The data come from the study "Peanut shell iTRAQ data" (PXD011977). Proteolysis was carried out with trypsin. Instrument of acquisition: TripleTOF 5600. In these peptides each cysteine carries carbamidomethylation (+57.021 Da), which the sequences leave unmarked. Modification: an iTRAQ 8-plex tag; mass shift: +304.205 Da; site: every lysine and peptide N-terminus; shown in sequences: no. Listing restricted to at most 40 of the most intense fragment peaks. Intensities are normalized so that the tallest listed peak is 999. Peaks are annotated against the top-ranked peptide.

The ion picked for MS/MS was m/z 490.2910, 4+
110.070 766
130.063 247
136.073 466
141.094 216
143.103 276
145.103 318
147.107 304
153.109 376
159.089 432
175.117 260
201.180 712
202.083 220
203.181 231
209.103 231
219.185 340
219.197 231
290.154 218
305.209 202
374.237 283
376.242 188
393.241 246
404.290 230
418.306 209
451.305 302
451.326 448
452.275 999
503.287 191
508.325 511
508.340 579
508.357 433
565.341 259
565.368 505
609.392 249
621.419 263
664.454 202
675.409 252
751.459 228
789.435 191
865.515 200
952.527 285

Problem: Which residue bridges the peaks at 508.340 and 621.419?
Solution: A residue mass of 113.084, that of leucine or isoleucine (L/I), matches the observed gap of 113.079.

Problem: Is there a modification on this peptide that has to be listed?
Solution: No, nothing to report.

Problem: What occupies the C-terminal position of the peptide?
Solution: Residue: lysine (K).

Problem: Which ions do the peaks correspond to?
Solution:
452.28  b(1)+
508.34  y(2)+
565.37  b(2)+
451.33  y(1)+
952.53  b(6)+
621.42  y(3)+
751.46  b(4)+
305.21  tag ion
865.52  b(5)+

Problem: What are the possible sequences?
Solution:
* FLVSNSAAGSVIGK - firm

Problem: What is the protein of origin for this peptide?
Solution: K Homology domain-containing protein (Ahy_B08g089368, A0A444XXE8), residues 190 to 203 (shared; other genes: 2).

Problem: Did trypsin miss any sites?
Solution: Zero missed sites.

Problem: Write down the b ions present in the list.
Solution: b1, b2, b4, b5 and b6.